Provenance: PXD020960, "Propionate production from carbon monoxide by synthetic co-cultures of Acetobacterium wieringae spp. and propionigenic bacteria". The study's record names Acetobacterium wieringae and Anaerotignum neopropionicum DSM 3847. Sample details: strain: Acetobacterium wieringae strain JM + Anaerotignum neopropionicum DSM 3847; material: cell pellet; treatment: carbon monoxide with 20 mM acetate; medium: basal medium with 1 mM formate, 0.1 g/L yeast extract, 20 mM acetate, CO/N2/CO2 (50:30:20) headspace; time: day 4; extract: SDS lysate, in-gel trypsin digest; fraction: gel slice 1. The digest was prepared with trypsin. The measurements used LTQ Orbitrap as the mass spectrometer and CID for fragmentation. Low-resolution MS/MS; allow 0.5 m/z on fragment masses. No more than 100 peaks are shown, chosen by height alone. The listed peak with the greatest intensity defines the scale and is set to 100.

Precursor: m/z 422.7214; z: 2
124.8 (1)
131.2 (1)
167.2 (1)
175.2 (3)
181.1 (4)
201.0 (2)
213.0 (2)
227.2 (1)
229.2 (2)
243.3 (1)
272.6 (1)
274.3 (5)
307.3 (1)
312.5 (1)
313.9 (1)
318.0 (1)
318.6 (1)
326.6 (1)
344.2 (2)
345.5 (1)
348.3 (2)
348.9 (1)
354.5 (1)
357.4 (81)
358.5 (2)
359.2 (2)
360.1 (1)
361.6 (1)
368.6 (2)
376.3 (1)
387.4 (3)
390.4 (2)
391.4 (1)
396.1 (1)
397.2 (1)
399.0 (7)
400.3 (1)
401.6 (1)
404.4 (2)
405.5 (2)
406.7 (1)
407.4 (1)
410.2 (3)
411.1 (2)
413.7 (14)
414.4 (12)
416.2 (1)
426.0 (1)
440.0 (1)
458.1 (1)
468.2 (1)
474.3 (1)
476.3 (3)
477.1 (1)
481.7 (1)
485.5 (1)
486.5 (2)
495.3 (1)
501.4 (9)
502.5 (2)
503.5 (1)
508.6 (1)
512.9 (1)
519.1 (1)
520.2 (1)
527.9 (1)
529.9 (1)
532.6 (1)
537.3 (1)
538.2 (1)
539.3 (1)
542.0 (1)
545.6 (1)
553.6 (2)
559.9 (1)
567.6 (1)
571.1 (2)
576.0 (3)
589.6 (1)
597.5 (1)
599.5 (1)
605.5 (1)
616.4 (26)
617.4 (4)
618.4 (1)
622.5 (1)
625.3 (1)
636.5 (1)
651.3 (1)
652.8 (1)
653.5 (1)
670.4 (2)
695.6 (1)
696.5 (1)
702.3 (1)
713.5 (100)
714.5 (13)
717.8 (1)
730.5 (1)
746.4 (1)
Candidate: MPDNLVR [high]
Theoretical neutral mass: 843.4273 Da | Mass error: +1.2 ppm | Bond coverage: 6 of 6 | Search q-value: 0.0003 | From protein: Lon protease (lon1_2, A0A1F2PIH4) | Location: 103-109 | Protein's organism: Acetobacterium wieringae | Order not fixed by the main ion series: none
Interpreted peaks: y6 (713.5); y6++ (357.4); y5 (616.4); prec-H2O++ (413.7); y6 iso1 (714.5); y4 (501.4); y2 (274.3); y5 iso1 (617.4); y1 (175.2); y3 (387.4); b3 (344.2); y6-H2O++ (348.3); y4 iso1 (502.5); b2 (229.2)